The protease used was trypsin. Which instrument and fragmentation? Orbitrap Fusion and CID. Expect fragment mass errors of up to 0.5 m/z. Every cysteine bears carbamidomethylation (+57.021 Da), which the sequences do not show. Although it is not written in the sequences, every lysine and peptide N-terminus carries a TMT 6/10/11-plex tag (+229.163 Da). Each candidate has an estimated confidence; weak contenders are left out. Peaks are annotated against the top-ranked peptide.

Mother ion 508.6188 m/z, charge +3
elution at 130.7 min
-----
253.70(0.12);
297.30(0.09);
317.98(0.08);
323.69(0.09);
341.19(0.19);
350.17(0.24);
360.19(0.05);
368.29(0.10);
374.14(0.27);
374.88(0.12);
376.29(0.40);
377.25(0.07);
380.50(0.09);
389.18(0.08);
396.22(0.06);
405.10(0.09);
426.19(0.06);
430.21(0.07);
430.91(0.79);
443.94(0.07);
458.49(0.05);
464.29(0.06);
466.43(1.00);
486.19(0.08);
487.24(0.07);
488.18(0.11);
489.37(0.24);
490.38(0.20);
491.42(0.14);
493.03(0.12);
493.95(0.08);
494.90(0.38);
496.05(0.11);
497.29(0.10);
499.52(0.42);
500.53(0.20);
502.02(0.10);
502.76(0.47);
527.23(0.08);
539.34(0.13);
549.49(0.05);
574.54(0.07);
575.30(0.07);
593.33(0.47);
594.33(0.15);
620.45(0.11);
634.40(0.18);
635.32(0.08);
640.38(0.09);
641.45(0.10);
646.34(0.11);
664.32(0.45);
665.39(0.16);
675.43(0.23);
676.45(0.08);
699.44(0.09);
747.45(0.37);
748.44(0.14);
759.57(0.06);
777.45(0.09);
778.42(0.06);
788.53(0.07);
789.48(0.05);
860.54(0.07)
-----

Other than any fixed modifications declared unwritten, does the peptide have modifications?
The answer is no.

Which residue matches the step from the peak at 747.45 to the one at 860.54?
Observed 113.09, residue mass 113.08, matched to leucine or isoleucine (L/I).

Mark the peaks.
- y5+, 593.33
- y5++, 297.30
- y6+ +A, 664.32
- y7+ +L, 777.45
- y7++, 389.18
- y10++ +QEL, 574.54
- b3+ +FQE, 634.40
- b4+ +L, 747.45
- b5+ +L, 860.54
- b5++, 430.91
- b6++ +A, 466.43
- b10++, 675.43
- b8-H2O++, 549.49
- prec-H2O+++, 502.76
- y5+ iso1, 594.33
- b3+ iso1, 635.32
- y6+ iso1, 665.39
- b4+ iso1, 748.44

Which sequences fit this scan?
FQELLASPAYR
Estimated confidence: high, 99%